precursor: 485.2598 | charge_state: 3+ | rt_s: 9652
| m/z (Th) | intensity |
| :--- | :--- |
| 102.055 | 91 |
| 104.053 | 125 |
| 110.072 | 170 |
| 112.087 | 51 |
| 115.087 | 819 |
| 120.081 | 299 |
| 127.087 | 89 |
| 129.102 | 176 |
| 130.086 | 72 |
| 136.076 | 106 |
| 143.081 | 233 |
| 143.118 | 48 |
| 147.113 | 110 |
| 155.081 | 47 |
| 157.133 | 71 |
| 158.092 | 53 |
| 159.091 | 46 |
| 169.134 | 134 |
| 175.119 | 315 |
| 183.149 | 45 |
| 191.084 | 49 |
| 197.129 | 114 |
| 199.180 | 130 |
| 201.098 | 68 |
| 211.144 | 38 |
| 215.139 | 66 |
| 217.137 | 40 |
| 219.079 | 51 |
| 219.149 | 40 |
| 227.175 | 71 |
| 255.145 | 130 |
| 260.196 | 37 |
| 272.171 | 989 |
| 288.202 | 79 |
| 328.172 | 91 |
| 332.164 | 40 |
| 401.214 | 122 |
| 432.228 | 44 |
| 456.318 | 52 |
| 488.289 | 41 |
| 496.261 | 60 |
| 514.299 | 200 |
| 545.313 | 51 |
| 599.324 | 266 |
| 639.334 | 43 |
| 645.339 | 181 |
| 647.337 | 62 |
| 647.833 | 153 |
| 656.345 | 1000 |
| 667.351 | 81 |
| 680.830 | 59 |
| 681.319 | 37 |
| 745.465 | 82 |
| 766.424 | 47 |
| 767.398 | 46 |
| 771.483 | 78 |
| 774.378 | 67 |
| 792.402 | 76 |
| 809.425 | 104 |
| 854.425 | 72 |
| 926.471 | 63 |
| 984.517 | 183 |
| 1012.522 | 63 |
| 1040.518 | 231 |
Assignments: [(175.12, "y1 +R"), (272.17, "y2 +P"), (401.21, "y3 +E"), (514.30, "y4 +I"), (645.34, "y5 +M"), (774.38, "y6 +E"), (984.52, "y8 +PL"), (599.32, "y10++ +GR"), (656.35, "y11++ +N"), (143.08, "b1 +(+43.01)-V"), (809.43, "b7"), (158.09, "y1-NH3"), (255.15, "y2-NH3"), (647.34, "y11-H2O++"), (647.83, "y11-NH3++"), (792.40, "b7-NH3"), (115.09, "a1"), (183.15, "internal PL-CO"), (211.14, "internal PL"), (328.17, "internal NGR"), (102.06, "E immonium"), (104.05, "M immonium"), (112.09, "R-NH3 immonium")]
Peptide: (+43.01)-VNGRPLEMIEPR 99%
Chemical formula: C61H104N20O19S | Organism: Homo sapiens

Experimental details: Material from Homo sapiens was analysed. Conditions of this sample: material: cell line; strain: KURAMOCHI. The proteins had been digested by trypsin. Dissociation method: HCD.